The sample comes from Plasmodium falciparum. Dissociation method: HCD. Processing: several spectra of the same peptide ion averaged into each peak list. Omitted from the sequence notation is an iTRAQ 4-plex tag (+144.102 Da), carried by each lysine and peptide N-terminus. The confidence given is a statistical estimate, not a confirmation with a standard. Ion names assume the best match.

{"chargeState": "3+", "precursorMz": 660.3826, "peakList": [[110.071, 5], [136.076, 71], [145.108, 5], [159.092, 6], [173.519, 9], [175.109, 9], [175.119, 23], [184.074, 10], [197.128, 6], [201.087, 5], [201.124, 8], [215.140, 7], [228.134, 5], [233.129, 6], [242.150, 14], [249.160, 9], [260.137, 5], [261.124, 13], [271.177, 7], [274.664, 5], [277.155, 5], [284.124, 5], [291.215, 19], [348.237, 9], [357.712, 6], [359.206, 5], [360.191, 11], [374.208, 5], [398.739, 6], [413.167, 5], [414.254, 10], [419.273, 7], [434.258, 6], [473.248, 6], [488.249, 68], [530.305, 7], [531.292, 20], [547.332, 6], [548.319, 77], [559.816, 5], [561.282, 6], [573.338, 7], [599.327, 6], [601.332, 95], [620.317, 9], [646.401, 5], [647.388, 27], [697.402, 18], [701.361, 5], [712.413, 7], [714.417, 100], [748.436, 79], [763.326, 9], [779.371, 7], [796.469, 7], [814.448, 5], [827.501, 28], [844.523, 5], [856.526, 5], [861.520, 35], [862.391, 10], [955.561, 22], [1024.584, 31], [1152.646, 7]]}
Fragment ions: 175.119: y1 +R | 548.319: y4 +PYI | 274.664: y4++ | 647.388: y5 +V | 748.436: y6 +T | 861.520: y7 +L | 1024.584: y8 +Y | 1152.646: y9 +Q | 260.137: b1 +D | 359.206: b2 +V | 488.249: b3 +E | 601.332: b4 +I | 714.417: b5 +L | 827.501: b6 +L | 955.561: b7 +Q | 271.177: y2-NH3 | 530.305: y4-H2O | 531.292: y4-NH3 | 573.338: a4 | 197.128: internal-VP | 201.124: internal-TV | 215.140: internal-LT | 233.129: internal-PY-CO | 242.150: internal-LQ | 249.160: internal-YL-CO | 261.124: internal-PY | 277.155: internal-YL | 360.191: internal-VPY | 374.208: internal-PYI | 136.076: immonium Y | 145.108: intact tag
Top candidate: DVEILLQYLTVPYIR
Probability: 0.99
Molecular formula: C91[13C]3H151N20[15N]O25 | Stretches of unproven order: P12-I14